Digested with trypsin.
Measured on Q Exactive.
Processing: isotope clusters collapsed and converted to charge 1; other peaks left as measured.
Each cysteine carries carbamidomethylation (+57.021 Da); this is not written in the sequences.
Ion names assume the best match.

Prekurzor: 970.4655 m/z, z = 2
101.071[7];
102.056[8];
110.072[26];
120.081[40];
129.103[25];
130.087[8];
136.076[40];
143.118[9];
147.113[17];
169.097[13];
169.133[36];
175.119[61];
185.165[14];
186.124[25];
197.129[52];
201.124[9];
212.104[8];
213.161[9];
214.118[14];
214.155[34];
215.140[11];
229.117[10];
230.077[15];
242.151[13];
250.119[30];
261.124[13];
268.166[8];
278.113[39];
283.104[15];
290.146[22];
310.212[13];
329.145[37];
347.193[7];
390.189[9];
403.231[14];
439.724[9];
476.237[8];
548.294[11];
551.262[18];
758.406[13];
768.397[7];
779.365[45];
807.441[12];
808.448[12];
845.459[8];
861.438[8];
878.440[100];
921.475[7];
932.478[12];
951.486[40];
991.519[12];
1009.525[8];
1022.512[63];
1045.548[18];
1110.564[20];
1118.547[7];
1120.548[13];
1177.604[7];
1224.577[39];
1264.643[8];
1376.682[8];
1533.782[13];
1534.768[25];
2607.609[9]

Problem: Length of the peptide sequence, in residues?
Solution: The peptide is 17 residues long.

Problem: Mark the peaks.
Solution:
- y1 +K, 147.113
- y3 +AE, 347.193
- y4 +E, 476.237
- y8, 951.486
- y9 +A, 1022.512
- y11 +EI, 1264.643
- b2 +VN, 214.118
- b3 +D, 329.145
- y1-H2O, 129.103
- y1-NH3, 130.087
- a2, 186.124
- Imm-Q, 101.071
- Imm-E, 102.056
- Imm-F, 120.081

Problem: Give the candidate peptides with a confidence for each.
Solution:
1. VNDFAEEIAQTFVEAEK (prob. 0.99)

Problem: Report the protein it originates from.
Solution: Uncharacterized protein (Tb07.22O10.180, Q57XQ0), residues 67 to 83.